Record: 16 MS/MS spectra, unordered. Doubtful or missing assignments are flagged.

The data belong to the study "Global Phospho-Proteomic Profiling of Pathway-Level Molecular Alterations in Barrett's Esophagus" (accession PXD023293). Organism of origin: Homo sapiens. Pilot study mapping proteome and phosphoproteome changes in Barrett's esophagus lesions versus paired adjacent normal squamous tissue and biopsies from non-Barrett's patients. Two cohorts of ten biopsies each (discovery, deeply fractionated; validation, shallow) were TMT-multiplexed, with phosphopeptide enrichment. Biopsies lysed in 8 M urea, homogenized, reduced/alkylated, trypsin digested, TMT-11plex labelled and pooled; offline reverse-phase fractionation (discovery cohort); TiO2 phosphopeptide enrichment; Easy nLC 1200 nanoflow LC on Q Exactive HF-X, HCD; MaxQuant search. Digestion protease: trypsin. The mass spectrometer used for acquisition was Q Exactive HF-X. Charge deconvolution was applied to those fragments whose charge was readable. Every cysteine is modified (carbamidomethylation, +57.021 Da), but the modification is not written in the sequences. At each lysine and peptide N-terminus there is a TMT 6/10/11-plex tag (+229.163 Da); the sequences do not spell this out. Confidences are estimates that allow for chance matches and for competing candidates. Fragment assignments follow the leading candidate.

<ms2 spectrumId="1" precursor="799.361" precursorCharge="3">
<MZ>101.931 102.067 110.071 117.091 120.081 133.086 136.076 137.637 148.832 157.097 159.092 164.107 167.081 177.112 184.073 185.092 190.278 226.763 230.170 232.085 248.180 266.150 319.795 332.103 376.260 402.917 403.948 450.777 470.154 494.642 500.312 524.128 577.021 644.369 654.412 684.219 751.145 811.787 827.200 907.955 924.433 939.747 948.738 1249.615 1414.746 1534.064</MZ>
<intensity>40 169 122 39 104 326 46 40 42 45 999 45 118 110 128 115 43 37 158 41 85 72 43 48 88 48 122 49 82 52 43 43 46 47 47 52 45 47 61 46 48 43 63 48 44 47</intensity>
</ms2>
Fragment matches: no assignments
Leading candidate: unidentified

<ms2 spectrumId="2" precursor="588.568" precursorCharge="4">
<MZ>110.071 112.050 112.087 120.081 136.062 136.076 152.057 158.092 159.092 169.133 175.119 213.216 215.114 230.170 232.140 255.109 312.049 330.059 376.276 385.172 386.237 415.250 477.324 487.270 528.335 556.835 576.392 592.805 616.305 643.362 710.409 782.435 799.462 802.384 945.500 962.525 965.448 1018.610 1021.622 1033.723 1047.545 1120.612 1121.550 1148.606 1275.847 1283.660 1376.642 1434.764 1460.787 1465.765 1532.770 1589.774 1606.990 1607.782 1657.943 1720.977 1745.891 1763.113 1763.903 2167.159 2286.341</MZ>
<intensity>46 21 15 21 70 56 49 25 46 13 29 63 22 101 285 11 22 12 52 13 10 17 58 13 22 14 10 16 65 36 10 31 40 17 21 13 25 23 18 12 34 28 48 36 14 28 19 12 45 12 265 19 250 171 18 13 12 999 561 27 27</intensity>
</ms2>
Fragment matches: no assignments
Leading candidate: no reliable match

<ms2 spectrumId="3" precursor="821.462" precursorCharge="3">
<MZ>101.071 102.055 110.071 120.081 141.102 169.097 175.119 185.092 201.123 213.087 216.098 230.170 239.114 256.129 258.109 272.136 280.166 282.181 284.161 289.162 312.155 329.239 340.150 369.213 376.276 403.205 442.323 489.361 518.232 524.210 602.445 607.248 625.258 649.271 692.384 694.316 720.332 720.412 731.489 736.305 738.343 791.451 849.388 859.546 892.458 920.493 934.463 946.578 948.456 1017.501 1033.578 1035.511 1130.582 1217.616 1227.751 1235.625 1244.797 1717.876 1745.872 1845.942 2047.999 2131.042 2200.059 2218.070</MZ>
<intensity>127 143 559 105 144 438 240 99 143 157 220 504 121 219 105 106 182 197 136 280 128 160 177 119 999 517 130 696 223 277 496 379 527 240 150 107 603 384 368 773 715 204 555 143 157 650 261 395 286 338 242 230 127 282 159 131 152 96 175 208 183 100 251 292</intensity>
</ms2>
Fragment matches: no assignments
Leading candidate: none found

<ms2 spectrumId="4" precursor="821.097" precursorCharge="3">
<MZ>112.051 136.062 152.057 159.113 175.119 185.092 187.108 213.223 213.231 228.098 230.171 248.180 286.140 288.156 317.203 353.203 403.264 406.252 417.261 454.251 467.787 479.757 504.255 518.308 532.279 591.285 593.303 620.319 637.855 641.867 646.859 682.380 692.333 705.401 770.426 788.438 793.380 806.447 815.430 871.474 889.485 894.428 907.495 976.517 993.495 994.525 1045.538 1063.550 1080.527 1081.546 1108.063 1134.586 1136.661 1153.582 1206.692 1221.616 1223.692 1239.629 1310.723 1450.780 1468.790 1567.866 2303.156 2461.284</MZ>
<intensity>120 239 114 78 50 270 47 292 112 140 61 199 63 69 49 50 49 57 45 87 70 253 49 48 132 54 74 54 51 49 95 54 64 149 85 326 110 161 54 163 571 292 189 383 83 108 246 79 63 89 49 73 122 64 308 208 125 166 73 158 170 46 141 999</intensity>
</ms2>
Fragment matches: no assignments
Leading candidate: unidentified

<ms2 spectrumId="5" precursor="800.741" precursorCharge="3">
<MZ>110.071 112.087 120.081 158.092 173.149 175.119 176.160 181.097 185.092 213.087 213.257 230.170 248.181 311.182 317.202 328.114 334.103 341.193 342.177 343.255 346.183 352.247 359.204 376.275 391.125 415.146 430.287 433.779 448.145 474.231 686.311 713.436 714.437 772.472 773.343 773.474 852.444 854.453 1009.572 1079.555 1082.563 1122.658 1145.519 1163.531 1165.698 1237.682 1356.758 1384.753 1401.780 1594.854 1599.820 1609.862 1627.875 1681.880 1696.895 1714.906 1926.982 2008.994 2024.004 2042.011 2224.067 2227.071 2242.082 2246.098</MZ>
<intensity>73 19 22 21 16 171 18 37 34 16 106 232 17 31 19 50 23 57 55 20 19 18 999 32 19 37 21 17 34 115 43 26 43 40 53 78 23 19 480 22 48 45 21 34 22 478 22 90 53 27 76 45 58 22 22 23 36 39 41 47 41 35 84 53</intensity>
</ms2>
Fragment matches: no assignments
Leading candidate: unknown

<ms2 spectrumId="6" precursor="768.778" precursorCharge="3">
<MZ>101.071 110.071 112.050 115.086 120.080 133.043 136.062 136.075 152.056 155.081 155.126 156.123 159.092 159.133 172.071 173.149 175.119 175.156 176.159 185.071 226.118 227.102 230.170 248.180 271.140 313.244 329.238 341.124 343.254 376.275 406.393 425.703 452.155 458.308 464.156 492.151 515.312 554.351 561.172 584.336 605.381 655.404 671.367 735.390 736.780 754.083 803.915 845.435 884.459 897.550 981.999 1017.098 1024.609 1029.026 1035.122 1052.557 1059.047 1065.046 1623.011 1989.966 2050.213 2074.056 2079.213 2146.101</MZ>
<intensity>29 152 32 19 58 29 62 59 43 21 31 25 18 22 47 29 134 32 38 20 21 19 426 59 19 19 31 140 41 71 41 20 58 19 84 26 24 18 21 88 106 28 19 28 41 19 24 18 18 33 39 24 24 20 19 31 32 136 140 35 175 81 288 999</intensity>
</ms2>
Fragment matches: no assignments
Leading candidate: no reliable match

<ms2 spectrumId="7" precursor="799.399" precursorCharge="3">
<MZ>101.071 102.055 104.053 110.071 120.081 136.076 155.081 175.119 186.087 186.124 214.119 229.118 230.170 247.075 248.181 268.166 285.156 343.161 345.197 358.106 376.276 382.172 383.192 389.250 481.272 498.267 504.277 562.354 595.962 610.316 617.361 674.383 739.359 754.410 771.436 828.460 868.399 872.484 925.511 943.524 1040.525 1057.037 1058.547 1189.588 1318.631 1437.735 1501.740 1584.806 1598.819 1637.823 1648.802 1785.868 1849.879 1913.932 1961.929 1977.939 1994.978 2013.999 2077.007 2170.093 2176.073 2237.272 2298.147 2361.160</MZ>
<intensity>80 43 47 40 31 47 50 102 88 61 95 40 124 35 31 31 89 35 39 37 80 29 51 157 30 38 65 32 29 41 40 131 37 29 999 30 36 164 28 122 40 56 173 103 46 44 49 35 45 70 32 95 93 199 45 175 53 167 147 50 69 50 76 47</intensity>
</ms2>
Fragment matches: no assignments
Leading candidate: unknown

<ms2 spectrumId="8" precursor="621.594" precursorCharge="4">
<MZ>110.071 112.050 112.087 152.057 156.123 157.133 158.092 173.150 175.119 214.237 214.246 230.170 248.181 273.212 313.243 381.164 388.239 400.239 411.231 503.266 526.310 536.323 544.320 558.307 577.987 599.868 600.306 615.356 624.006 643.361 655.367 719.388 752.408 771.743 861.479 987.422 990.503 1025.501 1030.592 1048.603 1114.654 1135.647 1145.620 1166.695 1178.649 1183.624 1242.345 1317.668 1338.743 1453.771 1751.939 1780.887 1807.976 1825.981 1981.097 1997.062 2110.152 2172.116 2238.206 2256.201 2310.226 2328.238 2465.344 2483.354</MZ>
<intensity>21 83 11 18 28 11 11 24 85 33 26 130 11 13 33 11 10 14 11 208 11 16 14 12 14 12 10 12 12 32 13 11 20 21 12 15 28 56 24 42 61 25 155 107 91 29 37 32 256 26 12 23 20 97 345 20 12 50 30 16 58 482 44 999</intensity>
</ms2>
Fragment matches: y(5)^2 411.231, b(6) 1048.603, b(14)^2 990.503, b(2)-18 400.239, b(6)-18 1030.592, precursor 2483.354, immonium R-17 112.087, whole tag 230.170
Leading candidate: TSDASKRACNLTDTQK (45%)

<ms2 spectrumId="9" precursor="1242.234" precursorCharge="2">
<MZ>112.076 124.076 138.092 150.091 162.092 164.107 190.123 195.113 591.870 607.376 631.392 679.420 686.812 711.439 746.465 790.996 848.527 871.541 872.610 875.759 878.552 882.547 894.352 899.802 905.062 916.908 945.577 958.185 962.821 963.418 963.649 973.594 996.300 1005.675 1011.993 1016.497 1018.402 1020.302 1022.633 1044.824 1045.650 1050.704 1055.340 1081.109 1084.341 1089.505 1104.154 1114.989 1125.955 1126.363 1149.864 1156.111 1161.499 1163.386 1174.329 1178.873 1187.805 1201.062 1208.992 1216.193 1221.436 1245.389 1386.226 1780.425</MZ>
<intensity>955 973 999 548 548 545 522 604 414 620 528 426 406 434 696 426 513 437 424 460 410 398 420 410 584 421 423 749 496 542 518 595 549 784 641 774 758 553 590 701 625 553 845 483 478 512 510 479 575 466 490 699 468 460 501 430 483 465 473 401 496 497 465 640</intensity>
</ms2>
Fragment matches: no assignments
Leading candidate: unknown

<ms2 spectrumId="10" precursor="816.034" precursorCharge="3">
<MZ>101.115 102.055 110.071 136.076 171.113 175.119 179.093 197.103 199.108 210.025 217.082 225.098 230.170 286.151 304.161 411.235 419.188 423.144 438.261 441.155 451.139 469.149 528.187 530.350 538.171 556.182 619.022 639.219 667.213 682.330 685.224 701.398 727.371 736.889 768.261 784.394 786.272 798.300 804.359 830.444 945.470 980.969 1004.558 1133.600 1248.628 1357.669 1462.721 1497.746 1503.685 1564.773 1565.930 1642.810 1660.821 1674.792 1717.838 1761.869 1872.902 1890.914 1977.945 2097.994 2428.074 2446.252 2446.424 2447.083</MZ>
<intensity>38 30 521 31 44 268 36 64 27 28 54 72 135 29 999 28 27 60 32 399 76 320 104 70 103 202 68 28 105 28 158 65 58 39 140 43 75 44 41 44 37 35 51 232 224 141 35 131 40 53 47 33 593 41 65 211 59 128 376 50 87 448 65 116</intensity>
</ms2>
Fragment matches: no assignments
Leading candidate: unidentified

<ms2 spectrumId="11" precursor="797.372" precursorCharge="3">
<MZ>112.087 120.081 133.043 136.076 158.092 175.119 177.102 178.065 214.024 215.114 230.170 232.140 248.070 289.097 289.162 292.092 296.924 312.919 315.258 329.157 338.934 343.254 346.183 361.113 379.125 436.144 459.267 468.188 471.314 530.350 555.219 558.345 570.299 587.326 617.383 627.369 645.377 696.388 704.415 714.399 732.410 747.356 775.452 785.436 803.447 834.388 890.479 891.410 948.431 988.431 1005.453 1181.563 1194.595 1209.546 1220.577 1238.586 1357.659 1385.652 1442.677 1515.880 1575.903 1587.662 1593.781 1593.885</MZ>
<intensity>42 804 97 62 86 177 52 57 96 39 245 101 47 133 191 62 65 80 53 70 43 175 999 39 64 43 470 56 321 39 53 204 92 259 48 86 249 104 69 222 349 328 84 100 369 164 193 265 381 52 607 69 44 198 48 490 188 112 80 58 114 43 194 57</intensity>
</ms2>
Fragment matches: no assignments
Leading candidate: unassigned

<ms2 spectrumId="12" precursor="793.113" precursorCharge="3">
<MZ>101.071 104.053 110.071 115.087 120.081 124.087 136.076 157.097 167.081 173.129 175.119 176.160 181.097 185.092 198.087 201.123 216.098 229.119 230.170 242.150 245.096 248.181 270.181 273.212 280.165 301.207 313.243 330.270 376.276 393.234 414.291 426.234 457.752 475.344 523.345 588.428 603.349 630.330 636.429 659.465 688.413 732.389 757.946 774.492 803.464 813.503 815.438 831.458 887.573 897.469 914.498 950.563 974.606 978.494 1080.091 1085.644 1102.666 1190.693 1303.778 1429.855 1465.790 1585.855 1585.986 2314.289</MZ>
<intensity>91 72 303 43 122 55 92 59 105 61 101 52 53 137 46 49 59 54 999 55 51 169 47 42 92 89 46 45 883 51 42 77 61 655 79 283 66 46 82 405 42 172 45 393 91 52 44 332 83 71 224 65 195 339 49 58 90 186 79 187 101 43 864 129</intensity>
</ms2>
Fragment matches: no assignments
Leading candidate: unidentified

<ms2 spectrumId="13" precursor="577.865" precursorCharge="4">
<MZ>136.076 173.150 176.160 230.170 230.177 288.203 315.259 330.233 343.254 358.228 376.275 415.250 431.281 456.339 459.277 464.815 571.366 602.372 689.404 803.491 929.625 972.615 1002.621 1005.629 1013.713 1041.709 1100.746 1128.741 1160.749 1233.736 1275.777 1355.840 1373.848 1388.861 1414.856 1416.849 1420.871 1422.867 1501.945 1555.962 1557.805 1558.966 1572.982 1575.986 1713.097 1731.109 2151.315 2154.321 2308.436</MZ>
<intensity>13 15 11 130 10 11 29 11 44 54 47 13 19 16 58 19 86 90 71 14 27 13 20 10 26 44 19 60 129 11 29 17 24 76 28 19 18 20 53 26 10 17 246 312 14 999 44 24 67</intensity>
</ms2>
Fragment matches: y(1) 376.275, precursor 2308.436, immonium Y 136.076, whole tag 230.170
Leading candidate: VKENELQYLKK (35%)

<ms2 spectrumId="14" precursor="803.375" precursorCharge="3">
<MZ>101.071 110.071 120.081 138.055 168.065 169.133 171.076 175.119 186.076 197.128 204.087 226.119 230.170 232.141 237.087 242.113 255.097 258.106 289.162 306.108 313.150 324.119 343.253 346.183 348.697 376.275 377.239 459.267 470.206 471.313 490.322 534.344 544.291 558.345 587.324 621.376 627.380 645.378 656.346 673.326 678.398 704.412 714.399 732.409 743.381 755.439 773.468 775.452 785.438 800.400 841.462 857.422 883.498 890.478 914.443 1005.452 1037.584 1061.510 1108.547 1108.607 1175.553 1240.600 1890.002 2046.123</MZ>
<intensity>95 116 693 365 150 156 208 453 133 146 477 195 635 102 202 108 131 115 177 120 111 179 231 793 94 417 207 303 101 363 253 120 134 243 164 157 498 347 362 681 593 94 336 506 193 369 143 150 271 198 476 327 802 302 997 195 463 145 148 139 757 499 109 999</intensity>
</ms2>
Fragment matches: no assignments
Leading candidate: unidentified

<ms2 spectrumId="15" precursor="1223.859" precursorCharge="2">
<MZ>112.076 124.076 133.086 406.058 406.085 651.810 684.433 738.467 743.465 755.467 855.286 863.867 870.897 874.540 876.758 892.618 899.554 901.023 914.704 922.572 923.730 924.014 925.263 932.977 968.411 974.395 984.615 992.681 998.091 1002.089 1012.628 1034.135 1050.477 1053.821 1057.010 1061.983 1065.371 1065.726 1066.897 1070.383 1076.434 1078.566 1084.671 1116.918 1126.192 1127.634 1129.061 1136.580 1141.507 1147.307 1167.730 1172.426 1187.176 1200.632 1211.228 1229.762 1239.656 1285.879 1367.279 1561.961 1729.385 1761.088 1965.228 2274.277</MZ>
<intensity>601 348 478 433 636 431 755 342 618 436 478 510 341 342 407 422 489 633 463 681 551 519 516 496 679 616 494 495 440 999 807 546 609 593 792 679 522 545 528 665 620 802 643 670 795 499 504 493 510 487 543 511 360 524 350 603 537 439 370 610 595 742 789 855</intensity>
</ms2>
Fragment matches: no assignments
Leading candidate: no confident match

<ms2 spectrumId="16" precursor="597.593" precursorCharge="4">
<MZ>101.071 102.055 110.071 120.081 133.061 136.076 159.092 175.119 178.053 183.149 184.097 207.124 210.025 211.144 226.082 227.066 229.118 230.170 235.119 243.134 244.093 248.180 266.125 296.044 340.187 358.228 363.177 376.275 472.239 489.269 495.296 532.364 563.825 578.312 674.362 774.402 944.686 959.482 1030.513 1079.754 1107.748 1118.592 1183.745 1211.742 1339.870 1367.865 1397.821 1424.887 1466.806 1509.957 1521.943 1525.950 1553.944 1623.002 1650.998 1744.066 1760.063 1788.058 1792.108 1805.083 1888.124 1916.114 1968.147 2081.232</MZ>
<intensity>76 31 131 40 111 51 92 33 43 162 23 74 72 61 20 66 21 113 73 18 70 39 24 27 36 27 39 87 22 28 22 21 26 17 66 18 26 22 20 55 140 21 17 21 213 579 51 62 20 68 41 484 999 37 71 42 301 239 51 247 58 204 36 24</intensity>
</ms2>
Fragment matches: no assignments
Leading candidate: unknown